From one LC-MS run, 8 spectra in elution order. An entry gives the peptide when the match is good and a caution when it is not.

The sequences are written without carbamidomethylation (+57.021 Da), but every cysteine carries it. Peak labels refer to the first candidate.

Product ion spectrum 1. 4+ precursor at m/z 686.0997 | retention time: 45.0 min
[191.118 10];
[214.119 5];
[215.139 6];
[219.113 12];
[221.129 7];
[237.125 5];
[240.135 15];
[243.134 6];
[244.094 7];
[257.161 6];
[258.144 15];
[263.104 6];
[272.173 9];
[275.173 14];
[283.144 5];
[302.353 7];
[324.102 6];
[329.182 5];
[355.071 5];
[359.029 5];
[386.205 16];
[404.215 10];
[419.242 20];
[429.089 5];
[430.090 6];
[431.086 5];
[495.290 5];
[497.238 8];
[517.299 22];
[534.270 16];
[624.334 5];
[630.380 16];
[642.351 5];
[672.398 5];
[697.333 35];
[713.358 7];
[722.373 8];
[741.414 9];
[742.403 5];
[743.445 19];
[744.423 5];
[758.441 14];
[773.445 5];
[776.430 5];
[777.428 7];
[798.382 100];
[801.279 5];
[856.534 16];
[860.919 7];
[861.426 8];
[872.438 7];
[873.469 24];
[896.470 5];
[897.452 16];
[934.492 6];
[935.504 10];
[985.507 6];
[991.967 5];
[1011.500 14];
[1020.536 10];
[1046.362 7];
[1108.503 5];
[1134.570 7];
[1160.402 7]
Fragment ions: y2 +QK at 275.173; y3 +E at 404.215; y4 +L at 517.299; y5 +L at 630.380; y6 +Q at 758.441; y7 +D at 873.469; y8 +F at 1020.536; y9 +N at 1134.570; b2 +EK at 258.144; b3 +A at 329.182; b6 +ALE at 642.351; b8 +TE at 872.438; b9 +L at 985.507; b13^2+ at 722.373; b15^2+ +YN at 860.919; b17^2+ +FD at 991.967; y2-H2O at 257.161; y3-H2O at 386.205; y6-NH3 at 741.414; b2-H2O at 240.135; b5-H2O at 495.290; b6-H2O at 624.334; b13-H2O^2+ at 713.358; b15^2+ isotope at 861.426
Suggested sequence: EKAALETELKENSYNFDQLLEQK picked at isotope +1
Confidence: confident, 99%

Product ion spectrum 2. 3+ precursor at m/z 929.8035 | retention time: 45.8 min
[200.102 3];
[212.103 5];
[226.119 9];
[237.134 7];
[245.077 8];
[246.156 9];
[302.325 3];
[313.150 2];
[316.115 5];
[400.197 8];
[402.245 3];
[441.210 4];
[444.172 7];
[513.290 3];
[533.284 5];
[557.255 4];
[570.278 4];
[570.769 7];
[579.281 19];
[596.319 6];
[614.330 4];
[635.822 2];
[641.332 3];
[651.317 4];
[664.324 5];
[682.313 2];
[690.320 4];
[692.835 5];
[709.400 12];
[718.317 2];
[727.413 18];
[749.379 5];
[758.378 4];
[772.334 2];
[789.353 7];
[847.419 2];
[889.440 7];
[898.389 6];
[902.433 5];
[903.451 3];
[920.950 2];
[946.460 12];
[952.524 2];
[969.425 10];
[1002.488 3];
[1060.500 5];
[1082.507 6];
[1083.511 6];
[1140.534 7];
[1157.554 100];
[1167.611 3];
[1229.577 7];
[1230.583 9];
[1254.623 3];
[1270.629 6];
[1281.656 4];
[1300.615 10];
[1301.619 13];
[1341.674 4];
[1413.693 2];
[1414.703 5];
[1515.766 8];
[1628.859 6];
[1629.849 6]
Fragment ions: y3 +NLR at 402.245; y4 +M at 533.284; y5 +M at 664.324; y7 +PQ at 889.440; y8 +G at 946.460; y9 +N at 1060.500; y10 +P at 1157.554; y10^2+ at 579.281; y11 +I at 1270.629; y11^2+ at 635.822; y12 +A at 1341.674; b2 +VH at 237.134; b3 +Y at 400.197; b5 +IT at 614.330; b6 +L at 727.413; b8 +PQ at 952.524; b10 +SQ at 1167.611; b12 +GG at 1281.656; b12^2+ at 641.332; b14 +YA at 1515.766; b14^2+ at 758.378; y10-NH3 at 1140.534; y10-NH3^2+ at 570.769; b5-H2O at 596.319; b6-H2O at 709.400; b14-H2O^2+ at 749.379; int. PN at 212.103; int. PQ at 226.119; int. PQS at 313.150; int. PQSQ at 441.210
Suggested sequence: VHYITLPQSQGGYAIPNGPQMMNLR picked at isotope +2
Confidence: likely, 80%
Other possibilities: VHYITLPQSQGGYALPNGPQMMNLR picked at isotope +2 - unlikely, 20%
Leucine and isoleucine cannot be told apart here.

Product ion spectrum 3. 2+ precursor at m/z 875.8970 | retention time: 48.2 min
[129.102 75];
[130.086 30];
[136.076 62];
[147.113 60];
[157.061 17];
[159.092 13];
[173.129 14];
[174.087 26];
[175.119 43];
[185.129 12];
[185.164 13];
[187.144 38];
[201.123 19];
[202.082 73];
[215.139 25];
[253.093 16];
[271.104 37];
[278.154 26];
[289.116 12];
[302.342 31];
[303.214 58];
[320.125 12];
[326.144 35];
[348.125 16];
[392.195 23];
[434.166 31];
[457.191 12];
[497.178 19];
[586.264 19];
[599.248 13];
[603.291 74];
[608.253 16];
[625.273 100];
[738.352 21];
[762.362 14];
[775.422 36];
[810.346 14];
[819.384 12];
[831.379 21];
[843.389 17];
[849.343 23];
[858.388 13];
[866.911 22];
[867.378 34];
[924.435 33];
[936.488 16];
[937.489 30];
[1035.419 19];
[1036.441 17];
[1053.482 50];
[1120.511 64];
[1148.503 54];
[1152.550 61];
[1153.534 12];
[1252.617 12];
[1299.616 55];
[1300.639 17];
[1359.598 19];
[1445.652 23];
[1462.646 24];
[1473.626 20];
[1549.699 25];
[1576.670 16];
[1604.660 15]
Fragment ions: y1 +K at 147.113; y2 +M at 278.154; y3 +N at 392.195; y5 +PN at 603.291; y8 +E[Cation:Na]WI at 1053.482; y9 +V at 1152.550; y10 +F at 1299.616; y12 +SY at 1549.699; b2 +NS at 202.082; b3 +S at 289.116; b5 +YF at 599.248; b7 +VE[Cation:Na] at 849.343; b8 +W at 1035.419; b9 +I at 1148.503; b11 +PN at 1359.598; y1-H2O at 129.102; y1-NH3 at 130.086; y5-NH3 at 586.264; y11-NH3 at 1445.652; b3-H2O at 271.104; b4-H2O at 434.166; a2 at 174.087; a9 at 1120.511; parent-NH3^2+ at 867.378; int. PNN at 326.144; immonium Y at 136.076; immonium W at 159.092
Suggested sequence: NSSYFVEWIPNNMK and a sodium ion in place of a proton (+21.982 Da), position not fixed by the fragments
Confidence: probable, 90%

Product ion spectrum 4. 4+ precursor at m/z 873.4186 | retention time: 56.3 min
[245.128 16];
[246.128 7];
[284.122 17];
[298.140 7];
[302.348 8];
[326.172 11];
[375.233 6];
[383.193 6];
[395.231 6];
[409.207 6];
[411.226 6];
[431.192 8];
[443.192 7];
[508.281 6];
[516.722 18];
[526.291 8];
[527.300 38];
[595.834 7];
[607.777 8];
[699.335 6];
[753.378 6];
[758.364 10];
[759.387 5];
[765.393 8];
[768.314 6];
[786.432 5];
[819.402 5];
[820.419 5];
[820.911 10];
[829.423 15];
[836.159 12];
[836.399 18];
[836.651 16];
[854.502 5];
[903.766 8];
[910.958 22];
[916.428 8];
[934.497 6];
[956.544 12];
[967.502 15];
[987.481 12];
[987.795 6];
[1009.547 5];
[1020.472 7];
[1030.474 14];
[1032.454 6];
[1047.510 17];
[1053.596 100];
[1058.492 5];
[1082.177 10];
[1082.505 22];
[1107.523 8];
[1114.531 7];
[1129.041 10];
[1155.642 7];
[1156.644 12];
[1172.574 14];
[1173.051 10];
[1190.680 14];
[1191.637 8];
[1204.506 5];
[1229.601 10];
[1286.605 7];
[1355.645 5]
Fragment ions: y3 +ISR at 375.233; y8 at 956.544; y9 +P at 1053.596; y9^2+ at 527.300; y10^2+ +H at 595.834; y13^2+ +MAH at 765.393; y14^2+ +Q at 829.423; y15^2+ +Y at 910.958; y16^2+ +L at 967.502; y17^2+ +C at 1047.510; y18^2+ +Y at 1129.041; y19^2+ +S at 1172.574; y21^2+ +DL at 1286.605; y22^3+ +H at 903.766; y26^3+ at 1058.492; y27^3+ +A at 1082.177; y28^3+ +P at 1114.531; b2 +FP at 245.128; b4 +AD at 431.192; b9 at 1032.454; b9^2+ at 516.722; y14-H2O^2+ at 820.419; y14-NH3^2+ at 820.911; b11-H2O^2+ at 607.777; int. PAD at 284.122; int. PADV at 383.193; y27^3+ isotope at 1082.505
Suggested sequence: FPADVYSHDLSYCLYQMAHHPPELLEISR picked at isotope +2
Confidence: confident, 99%

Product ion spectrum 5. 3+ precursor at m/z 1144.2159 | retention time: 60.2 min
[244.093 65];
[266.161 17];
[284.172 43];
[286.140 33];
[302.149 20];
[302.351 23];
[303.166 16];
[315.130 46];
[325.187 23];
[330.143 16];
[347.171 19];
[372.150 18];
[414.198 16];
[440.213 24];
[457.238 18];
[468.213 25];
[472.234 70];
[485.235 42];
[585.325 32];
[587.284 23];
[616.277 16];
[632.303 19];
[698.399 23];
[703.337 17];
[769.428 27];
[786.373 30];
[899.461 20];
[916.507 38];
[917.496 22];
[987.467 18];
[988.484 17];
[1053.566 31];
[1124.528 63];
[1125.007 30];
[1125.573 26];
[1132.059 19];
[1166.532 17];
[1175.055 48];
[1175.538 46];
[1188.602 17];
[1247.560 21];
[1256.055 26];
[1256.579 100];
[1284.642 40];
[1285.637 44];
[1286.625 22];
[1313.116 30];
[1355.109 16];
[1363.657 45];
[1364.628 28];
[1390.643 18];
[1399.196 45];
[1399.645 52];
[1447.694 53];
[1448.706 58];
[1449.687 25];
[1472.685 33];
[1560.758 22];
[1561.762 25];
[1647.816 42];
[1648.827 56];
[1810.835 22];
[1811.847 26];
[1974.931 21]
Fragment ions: y2 +HK at 284.172; y4 +GM at 472.234; y5 +L at 585.325; y6 +L at 698.399; y7 +A at 769.428; y8 +F at 916.507; y9 +H at 1053.566; y11 +CA at 1284.642; y12 +Y at 1447.694; y13 +L at 1560.758; y14 +S at 1647.816; y16^2+ +YY at 987.467; b3 +GID at 286.140; b4 +Q at 414.198; b5 +A at 485.235; b6 +F at 632.303; b7 +A at 703.337; y2-H2O at 266.161; b5-NH3 at 468.213; b8-H2O at 786.373; b9-H2O at 899.461; b22-H2O^2+ at 1247.560; a5 at 457.238; int. DQA at 315.130; int. QAF at 347.171; y11 isotope at 1285.637; y12 isotope at 1448.706; y13 isotope at 1561.762; y14 isotope at 1648.827
Suggested sequence: GIDQAFATIYTGTDYYSLYCAHFALLGMHK picked at isotope +3
Confidence: confident, 99%

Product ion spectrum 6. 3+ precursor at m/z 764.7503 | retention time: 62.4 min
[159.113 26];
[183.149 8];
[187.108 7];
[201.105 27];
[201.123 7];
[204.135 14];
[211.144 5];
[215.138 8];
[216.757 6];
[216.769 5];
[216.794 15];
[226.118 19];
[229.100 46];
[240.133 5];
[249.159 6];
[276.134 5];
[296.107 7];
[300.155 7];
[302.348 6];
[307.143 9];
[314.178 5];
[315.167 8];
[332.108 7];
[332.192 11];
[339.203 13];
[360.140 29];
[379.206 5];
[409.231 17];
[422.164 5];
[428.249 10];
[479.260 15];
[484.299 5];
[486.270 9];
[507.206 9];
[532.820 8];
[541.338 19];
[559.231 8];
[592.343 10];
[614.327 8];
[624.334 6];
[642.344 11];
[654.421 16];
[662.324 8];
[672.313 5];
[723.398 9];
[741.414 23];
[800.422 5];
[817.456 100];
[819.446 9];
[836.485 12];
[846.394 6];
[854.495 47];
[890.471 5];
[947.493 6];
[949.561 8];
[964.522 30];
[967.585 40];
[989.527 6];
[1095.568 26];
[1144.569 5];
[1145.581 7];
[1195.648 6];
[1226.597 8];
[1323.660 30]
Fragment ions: y2 +GK at 204.135; y3 +Q at 332.192; y4 +F at 479.260; y4^2+ at 240.133; y5 +L at 592.343; y7 +PQ at 817.456; y7^2+ at 409.231; y8 +F at 964.522; y9 +M at 1095.568; y10 +M at 1226.597; y11 +P at 1323.660; b6 at 642.344; b7 +V at 741.414; b8 +I at 854.495; b9 +L at 967.585; b9^2+ at 484.299; b10^2+ +P at 532.820; y2-NH3 at 187.108; y3-NH3 at 315.167; y7-NH3 at 800.422; y8-NH3 at 947.493; b6-H2O at 624.334; b7-H2O at 723.398; b8-H2O at 836.485; b9-H2O at 949.561; int. LP-CO at 183.149; int. PM-CO at 201.105; int. LP at 211.144; int. PQ at 226.118; int. PM at 229.100; int. FQ at 276.134; int. EAV at 300.155; int. PQL at 339.203; int. PMM at 360.140; int. KEAV at 428.249; int. FPQL at 486.270; int. PMMF at 507.206; int. PQLFQ at 614.327
Suggested sequence: EALKEAVILPMMFPQLFQGK picked at isotope +2
Confidence: confident, 99%

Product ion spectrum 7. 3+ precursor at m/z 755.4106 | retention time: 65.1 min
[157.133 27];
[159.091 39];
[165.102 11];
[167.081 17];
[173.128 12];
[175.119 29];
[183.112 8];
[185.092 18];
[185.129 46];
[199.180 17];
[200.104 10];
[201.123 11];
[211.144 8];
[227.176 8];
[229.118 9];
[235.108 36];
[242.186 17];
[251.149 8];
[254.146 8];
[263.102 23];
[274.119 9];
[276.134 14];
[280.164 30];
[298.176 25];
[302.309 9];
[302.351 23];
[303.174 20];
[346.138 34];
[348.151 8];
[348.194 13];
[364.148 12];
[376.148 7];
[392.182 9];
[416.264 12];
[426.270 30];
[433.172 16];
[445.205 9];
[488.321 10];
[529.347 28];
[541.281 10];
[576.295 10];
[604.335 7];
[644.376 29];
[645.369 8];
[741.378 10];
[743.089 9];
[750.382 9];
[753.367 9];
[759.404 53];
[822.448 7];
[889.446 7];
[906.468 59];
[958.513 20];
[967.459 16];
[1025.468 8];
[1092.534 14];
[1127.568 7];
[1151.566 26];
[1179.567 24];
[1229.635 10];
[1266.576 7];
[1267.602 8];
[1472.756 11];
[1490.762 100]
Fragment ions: y1 +R at 175.119; y2 +Q at 303.174; y3 +I at 416.264; y4 +L at 529.347; y5 +D at 644.376; y6 +D at 759.404; y7 +F at 906.468; y8 +W at 1092.534; y9 +S at 1179.567; y12 +PLT at 1490.762; y16^2+ at 958.513; b2 +LA at 185.129; b3 +Y at 348.194; b6 +PSL at 645.369; y6-H2O at 741.378; y7-NH3 at 889.446; y12-H2O at 1472.756; a2 at 157.133; int. PS-H2O at 167.081; int. SL-CO at 173.128; int. SL-H2O at 183.112; int. PS at 185.092; int. LI-CO at 199.180; int. SL at 201.123; int. PL at 211.144; int. LI at 227.176; int. DL at 229.118; int. AY at 235.108; int. LK at 242.186; int. FD at 263.102; int. SW at 274.119; int. PSL-H2O at 280.164; int. PSL at 298.176; int. PSLK at 426.270; immonium W at 159.091
Suggested sequence: LAYPSLKPLTSWFDDLIQR picked at isotope +1
Confidence: confident, 99%

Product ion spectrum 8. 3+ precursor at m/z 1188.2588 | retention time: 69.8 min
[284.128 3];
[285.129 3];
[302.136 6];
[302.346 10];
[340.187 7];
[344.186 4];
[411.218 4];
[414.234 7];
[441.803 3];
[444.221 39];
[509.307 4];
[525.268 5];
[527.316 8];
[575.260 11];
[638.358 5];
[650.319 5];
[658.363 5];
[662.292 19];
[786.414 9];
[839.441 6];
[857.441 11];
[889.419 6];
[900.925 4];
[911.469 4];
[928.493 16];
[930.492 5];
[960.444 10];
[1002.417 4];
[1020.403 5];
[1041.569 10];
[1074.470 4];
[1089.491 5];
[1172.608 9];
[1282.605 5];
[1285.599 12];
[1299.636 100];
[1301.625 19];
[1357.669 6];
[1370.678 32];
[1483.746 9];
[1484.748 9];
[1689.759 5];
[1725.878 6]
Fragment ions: y4 at 444.221; y5 +M at 575.260; y6 +S at 662.292; y8 +NI at 889.419; y9 +A at 960.444; y10 +E at 1089.491; y12 +PL at 1299.636; y12^2+ at 650.319; y13 +A at 1370.678; y14 +L at 1483.746; y16 +EL at 1725.878; b5 at 414.234; b6 +L at 527.316; b7 +M at 658.363; b8 +Q at 786.414; b9 +A at 857.441; b10 +A at 928.493; b11 +L at 1041.569; y12-NH3 at 1282.605; b6-H2O at 509.307; b9-H2O at 839.441; b10-NH3 at 911.469; int. AET at 302.136; int. PLE at 340.187; int. PLEAN at 525.268; y14 isotope at 1484.748
Suggested sequence: AGLTALMQAALM[Oxidation]NCAETAELLAPLEANISMPDGR picked at isotope +3
Confidence: probable, 85%
Other possibilities: AGLTALMQAALM[Oxidation]N[Deamidated]CAETAELLAPLEANISMPDGR picked at isotope +2 - unlikely, 5%
Deamidation and a 13C precursor both add about 1 Da.

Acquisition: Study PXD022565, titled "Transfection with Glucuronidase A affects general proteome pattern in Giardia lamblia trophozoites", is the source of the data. Species of origin: Giardia duodenalis assemblage B. The study tests how stable transfection with a plasmid expressing a foreign gene (E. coli glucuronidase A, GusA, with a puromycin resistance marker) changes the whole proteome of Giardia lamblia WBC6 trophozoites. Untransfected and GusA-transfected trophozoites were compared by label-free shotgun proteomics with three biological replicates each and three repeat injections. Trophozoite pellets lysed in 8 M urea, reduced, alkylated, acetone precipitated, trypsin digested; 500 ng injected in triplicate on EASY-nLC 1000 C18 60 min gradient, Q Exactive HF, top-15 data-dependent acquisition. Experimental condition: strain: WBC6; material: trophozoites; genotype: wild type (untransfected); medium: modified TYI-S-33. Cleaved with trypsin. Precursors were fragmented using HCD; instrument: Q Exactive HF.